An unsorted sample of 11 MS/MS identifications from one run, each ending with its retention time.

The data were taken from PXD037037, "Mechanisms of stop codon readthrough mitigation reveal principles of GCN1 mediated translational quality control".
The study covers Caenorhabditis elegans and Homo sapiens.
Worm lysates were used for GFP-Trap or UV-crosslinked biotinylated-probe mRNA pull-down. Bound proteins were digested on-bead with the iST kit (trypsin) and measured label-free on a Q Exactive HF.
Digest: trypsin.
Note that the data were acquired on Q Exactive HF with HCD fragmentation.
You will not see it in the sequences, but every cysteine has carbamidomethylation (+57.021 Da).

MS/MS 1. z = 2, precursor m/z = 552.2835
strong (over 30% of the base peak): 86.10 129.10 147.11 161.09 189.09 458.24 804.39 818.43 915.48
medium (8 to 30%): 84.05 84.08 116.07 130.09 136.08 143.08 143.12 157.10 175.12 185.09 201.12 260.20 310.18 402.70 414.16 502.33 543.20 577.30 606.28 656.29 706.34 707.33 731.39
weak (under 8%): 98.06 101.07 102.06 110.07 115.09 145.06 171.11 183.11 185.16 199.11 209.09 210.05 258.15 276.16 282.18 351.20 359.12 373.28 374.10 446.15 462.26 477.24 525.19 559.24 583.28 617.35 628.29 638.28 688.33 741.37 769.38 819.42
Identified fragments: y(1) +K = 147.11, y(2) +L = 260.20, y(3) +L = 373.28, y(4) +E = 502.33, y(5) +D = 617.35, y(6) +N = 731.39, y(7) +S = 818.43, y(8) +P = 915.48, y(8)^2 = 458.24, b(2) +TS = 189.09, y(1)-18 = 129.10, y(1)-17 = 130.09, a(2) = 161.09, a(3) = 258.15, SP-28 internal = 157.10, SP internal = 185.09, NDE internal = 359.12, PSND internal = 414.16, SNDE internal = 446.15, PSNDE internal = 543.20, PSNDEL internal = 656.29, imm(E-18) = 84.05, imm(K-17) = 84.08, imm(L/I) = 86.10, imm(E) = 102.06
Call: TSPSNDELLK
Reliability: 99%
Elution time: 45.3 minutes

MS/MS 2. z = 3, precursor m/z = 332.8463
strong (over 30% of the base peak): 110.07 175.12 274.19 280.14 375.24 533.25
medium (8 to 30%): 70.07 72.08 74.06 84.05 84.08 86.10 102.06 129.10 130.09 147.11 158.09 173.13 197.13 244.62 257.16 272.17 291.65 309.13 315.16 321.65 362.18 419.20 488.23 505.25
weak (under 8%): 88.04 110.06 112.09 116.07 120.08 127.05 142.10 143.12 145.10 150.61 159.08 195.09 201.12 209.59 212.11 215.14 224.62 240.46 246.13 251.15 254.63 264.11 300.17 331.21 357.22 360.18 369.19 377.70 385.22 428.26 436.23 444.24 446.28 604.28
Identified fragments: y(1) +R = 175.12, y(2) +V = 274.19, y(3) +T = 375.24, y(7)^2 = 377.70, y(1)-17 = 158.09, y(2)-17 = 257.16, y(3)-18 = 357.22, y(4)-18 = 428.26, y(6)-18^2 = 300.17, y(7)-17^2 = 369.19, b(3)-18 = 362.18, b(4)-18 = 419.20, b(5)-18 = 533.25, b(6)-18 = 604.28, a(1) = 102.06, a(2) = 215.14, TV-28 internal = 173.13, HG internal = 195.09, TV internal = 201.12, LH internal = 251.15, HGN internal = 309.13, imm(V) = 72.08, imm(T) = 74.06, imm(E-18) = 84.05, imm(L/I) = 86.10, imm(H) = 110.07, imm(R-17) = 112.09
Call: ELHGNATVR
Reliability: 99%
Elution time: 13.7 minutes

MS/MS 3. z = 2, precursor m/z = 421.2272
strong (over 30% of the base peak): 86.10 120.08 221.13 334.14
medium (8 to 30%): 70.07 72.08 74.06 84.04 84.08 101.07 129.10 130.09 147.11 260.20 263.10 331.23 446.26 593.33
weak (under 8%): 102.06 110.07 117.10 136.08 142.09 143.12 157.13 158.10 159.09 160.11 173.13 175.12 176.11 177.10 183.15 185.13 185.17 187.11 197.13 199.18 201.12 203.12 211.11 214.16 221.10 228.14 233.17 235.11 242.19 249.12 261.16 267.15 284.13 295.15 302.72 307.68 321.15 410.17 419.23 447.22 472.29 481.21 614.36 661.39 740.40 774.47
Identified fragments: y(1) +K = 147.11, y(2) +L = 260.20, y(3) +A = 331.23, y(4) +D = 446.26, y(5) +F = 593.33, y(6) +F = 740.40, b(2) +TF = 249.12, y(1)-18 = 129.10, y(1)-17 = 130.09, y(2)-18 = 242.19, a(1) = 74.06, a(2) = 221.13, AL-28 internal = 157.13, AL internal = 185.13, FD-28 internal = 235.11, FD internal = 263.10, FF-28 internal = 267.15, FF internal = 295.15, FDA internal = 334.14, FFD internal = 410.17, FFDA internal = 481.21, imm(K-17) = 84.08, imm(L/I) = 86.10, imm(F) = 120.08
Call: TFFDALK
Reliability: 99%
Elution time: 105.6 minutes

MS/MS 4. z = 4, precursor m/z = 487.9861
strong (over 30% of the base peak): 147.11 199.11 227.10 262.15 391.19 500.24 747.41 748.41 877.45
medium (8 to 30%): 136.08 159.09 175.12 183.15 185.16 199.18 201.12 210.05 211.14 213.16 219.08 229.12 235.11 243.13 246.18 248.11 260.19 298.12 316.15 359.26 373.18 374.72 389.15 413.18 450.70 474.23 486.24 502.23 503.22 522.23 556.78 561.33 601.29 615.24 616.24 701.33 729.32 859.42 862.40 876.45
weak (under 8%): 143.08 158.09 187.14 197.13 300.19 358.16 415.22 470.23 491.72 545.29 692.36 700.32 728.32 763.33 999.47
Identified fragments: y(1) +R = 175.12, y(2) +S = 262.15, y(3) +E = 391.19, y(4) +M = 522.23, b(2) +VT = 201.12, b(5) +RED = 601.29, b(7) +FN = 862.40, b(8) +H = 999.47, b(8)^2 = 500.24, b(9)^2 +L = 556.78, y(1)-17 = 158.09, y(3)-18 = 373.18, b(8)-17^2 = 491.72, TRED internal = 502.23
Call: VTREDFNHLISDMESR
Reliability: 99%
Elution time: 111.9 minutes

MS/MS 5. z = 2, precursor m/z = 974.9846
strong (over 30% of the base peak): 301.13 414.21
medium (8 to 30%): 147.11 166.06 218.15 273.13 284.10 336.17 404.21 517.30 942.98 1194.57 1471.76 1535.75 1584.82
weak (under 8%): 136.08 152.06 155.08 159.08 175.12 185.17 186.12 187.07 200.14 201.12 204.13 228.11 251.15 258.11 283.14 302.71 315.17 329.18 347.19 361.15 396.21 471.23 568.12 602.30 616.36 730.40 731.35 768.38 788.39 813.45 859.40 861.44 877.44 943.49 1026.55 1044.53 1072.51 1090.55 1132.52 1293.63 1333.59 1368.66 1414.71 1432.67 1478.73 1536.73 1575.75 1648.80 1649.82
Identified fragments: y(1) +K = 147.11, y(2) +A = 218.15, y(3) +E = 347.19, y(4) +G = 404.21, y(5) +I = 517.30, y(6) +V = 616.36, y(7) +N = 730.40, y(8) +M(+15.99) = 877.44, y(10) +NV = 1090.55, y(13) +PYQ = 1478.73, y(14) +G = 1535.75, y(14)^2 = 768.38, y(15) +L = 1648.80, b(2) +YH = 301.13, b(3) +L = 414.21, b(4) +G = 471.23, b(6) +PY = 731.35, b(7) +Q = 859.40, b(9) +NV = 1072.51, b(11) +M(+15.99)N = 1333.59, b(12) +V = 1432.67, y(2)-18 = 200.14, y(2)-17 = 201.12, y(3)-18 = 329.18, y(8)-64 = 813.45, y(10)-64 = 1026.55, y(14)-64 = 1471.76, b(3)-18 = 396.21, a(2) = 273.13, a(9) = 1044.53, GP internal = 155.08, GE-28 internal = 159.08, GE internal = 187.07, HL internal = 251.15, GEA internal = 258.11, NVM(+15.99) internal = 361.15, imm(Y) = 136.08, y(15)+i = 1649.82
Call: YHLGPYQNVM(+15.99)NVIGEAK
Reliability: 99%
Elution time: 105.0 minutes

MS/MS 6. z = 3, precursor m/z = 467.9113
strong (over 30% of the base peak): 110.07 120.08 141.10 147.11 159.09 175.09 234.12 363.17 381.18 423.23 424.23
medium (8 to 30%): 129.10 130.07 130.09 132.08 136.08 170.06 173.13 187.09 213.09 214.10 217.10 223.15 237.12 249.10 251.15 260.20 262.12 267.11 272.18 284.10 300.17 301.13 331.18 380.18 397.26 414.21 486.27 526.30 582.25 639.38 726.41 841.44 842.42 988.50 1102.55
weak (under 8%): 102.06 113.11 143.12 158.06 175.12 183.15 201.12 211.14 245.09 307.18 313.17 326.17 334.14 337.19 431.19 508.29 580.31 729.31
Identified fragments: y(1) +K = 147.11, y(2) +I = 260.20, y(3) +H = 397.26, y(4) +E = 526.30, y(5) +L = 639.38, y(6) +S = 726.41, y(7) +D = 841.44, y(8) +F = 988.50, y(9) +N = 1102.55, b(2) +IW = 300.17, b(3) +N = 414.21, y(1)-18 = 129.10, y(1)-17 = 130.09, y(4)-18 = 508.29, a(2) = 272.18, imm(E) = 102.06, imm(H) = 110.07, imm(F) = 120.08, imm(W) = 159.09
Call: IWNFDSLEHIK
Reliability: 99%
Elution time: 126.1 minutes

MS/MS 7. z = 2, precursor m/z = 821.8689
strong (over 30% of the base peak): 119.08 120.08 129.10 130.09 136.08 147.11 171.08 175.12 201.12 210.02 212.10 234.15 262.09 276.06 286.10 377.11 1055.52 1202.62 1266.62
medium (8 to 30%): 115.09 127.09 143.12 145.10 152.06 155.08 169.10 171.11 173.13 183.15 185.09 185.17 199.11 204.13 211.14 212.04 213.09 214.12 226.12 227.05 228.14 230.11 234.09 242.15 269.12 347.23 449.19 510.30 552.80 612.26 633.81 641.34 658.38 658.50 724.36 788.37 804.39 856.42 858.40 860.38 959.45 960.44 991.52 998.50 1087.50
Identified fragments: y(1) +K = 147.11, y(2) +S = 234.15, y(3) +I = 347.23, y(4) +Y = 510.30, y(5) +M = 641.34, y(6) +M(+15.99) = 788.37, y(8) +PL = 998.50, y(9) +G = 1055.52, y(11) +PN = 1266.62, y(11)^2 = 633.81, b(2) +TC = 262.09, b(3) +D = 377.11, y(1)-18 = 129.10, y(1)-17 = 130.09, y(11)-64 = 1202.62, a(2) = 234.09, PNG internal = 269.12, imm(Y) = 136.08
Call: TCDPNGPLM(+15.99)MYISK
Reliability: 90%
Also possible: TCDPNGPLMM(+15.99)YISK, probability 5%
The doubt is over which residue is modified.
Elution time: 103.0 minutes

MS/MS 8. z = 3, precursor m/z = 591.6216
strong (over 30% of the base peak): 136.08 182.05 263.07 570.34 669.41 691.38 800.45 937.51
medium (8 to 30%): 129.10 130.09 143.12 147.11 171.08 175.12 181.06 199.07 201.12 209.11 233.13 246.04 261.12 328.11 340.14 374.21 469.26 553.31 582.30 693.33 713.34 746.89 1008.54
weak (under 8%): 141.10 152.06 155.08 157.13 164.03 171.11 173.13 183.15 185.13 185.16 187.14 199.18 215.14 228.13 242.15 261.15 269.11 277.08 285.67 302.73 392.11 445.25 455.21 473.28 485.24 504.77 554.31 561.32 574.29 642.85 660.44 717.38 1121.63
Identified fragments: y(1) +R = 175.12, y(4) +GLQ = 473.28, y(5) +P = 570.34, y(5)^2 = 285.67, y(6) +V = 669.41, y(7) +M = 800.45, y(8) +H = 937.51, y(8)^2 = 469.26, y(9) +A = 1008.54, y(9)^2 = 504.77, y(10) +L = 1121.63, y(10)^2 = 561.32, y(11)^2 +Y = 642.85, y(12)^2 +P = 691.38, b(2) +DM(+15.99) = 263.07, b(3) +E = 392.11, y(5)-17 = 553.31, y(13)-18^2 = 746.89, b(2)-64 = 199.07, b(3)-64 = 328.11, GL-28 internal = 143.12, PG internal = 155.08, LA-28 internal = 157.13, GL internal = 171.11, LA internal = 185.13, AH internal = 209.11, PY-28 internal = 233.13, LQ internal = 242.15, PY internal = 261.12, HM internal = 269.11, M(+15.99)E internal = 277.08, AHM internal = 340.14, PYL internal = 374.21, PYLA internal = 445.25, PYLAHM internal = 713.34, imm(Y) = 136.08
Call: DM(+15.99)EPYLAHMVPGLQR
Reliability: 99%
Elution time: 124.7 minutes

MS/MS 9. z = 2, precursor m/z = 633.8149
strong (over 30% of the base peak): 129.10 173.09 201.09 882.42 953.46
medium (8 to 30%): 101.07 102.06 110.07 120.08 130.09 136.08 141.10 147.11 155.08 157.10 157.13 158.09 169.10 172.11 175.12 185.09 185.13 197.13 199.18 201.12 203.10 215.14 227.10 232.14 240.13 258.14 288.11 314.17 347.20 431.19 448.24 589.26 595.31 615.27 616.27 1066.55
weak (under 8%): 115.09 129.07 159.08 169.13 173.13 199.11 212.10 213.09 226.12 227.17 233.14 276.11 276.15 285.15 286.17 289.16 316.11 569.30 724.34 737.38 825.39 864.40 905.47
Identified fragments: y(1) +K = 147.11, y(2) +E = 276.15, y(3) +A = 347.20, y(4) +T = 448.24, y(5) +F = 595.31, y(8) +GTE = 882.42, y(9) +A = 953.46, y(10) +L = 1066.55, b(2) +AE = 201.09, b(3) +L = 314.17, y(1)-18 = 129.10, y(1)-17 = 130.09, y(2)-18 = 258.14, y(8)-18 = 864.40, a(2) = 173.09, a(3) = 286.17, AG-28 internal = 101.07, AG internal = 129.07, LA-28 internal = 157.13, GT internal = 159.08, LA internal = 185.13, imm(E) = 102.06, imm(F) = 120.08
Call: AELAGTEFTAEK
Reliability: 99%
Elution time: 69.9 minutes

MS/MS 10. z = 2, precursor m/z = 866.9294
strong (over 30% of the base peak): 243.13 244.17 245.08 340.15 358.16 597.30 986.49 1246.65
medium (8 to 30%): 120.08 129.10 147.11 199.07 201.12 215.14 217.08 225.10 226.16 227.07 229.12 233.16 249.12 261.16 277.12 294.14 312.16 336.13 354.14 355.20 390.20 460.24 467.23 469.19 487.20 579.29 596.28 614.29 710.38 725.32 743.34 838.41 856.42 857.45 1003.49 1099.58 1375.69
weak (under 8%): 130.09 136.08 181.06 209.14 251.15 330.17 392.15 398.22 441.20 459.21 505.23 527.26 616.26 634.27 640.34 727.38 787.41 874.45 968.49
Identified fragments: y(1) +K = 147.11, y(2) +P = 244.17, y(4) +SE = 460.24, y(5) +H = 597.30, y(6) +L = 710.38, y(7) +F = 857.45, y(8) +E = 986.49, y(9) +L = 1099.58, y(10) +F = 1246.65, y(11) +E = 1375.69, b(2) +ED = 245.08, b(3) +L = 358.16, b(4) +E = 487.20, b(5) +F = 634.27, y(1)-18 = 129.10, y(1)-17 = 130.09, y(2)-18 = 226.16, y(3)-18 = 355.20, y(5)-18 = 579.29, y(8)-18 = 968.49, b(2)-18 = 227.07, b(3)-18 = 340.15, b(4)-18 = 469.19, b(5)-18 = 616.26, a(2) = 217.08, a(3) = 330.17, a(4) = 459.21, DL-28 internal = 201.12, LE-28 internal = 215.14, HS internal = 225.10, DL internal = 229.12, FL-28 internal = 233.16, LE internal = 243.13, EF-28 internal = 249.12, LH internal = 251.15, FL internal = 261.16, EF internal = 277.12, HSE-18 internal = 336.13, HSE internal = 354.14, LEF internal = 390.20, FLH internal = 398.22, LHSE internal = 467.23, DLEF internal = 505.23, EFLH internal = 527.26, imm(F) = 120.08
Call: EDLEFLEFLHSEPK
Reliability: 99%
Elution time: 141.6 minutes

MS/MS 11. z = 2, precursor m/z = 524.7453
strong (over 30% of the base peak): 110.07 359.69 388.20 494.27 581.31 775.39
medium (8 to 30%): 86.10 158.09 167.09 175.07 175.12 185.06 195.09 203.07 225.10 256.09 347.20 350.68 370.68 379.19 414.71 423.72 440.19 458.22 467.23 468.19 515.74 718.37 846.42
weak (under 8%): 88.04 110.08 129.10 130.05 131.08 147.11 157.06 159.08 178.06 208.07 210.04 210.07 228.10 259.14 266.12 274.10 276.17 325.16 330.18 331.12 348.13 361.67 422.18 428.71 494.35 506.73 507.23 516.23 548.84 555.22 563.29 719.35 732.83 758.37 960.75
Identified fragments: y(1) +R = 175.12, y(2) +T = 276.17, y(3) +A = 347.20, y(4) +F = 494.27, y(5) +S = 581.31, y(6) +H = 718.37, y(6)^2 = 359.69, y(7) +G = 775.39, y(7)^2 = 388.20, y(8) +A = 846.42, y(8)^2 = 423.72, y(9)^2 +S = 467.23, b(2) +DS = 203.07, b(3) +A = 274.10, b(4) +G = 331.12, b(5) +H = 468.19, b(6) +S = 555.22, y(1)-17 = 158.09, y(2)-17 = 259.14, y(3)-17 = 330.18, y(5)-18 = 563.29, y(6)-18^2 = 350.68, y(7)-17 = 758.37, y(7)-18^2 = 379.19, y(8)-18^2 = 414.71, y(9)-18^2 = 458.22, b(2)-18 = 185.06, b(3)-18 = 256.09, a(1) = 88.04, a(2) = 175.07, a(5) = 440.19, prec-18^2 = 515.74, prec-17^2 = 516.23, SA-28 internal = 131.08, SA internal = 159.08, GH-28 internal = 167.09, GH internal = 195.09, HS internal = 225.10, AGH internal = 266.12, imm(H) = 110.07
Call: DSAGHSFATR
Reliability: 99%
Elution time: 17.9 minutes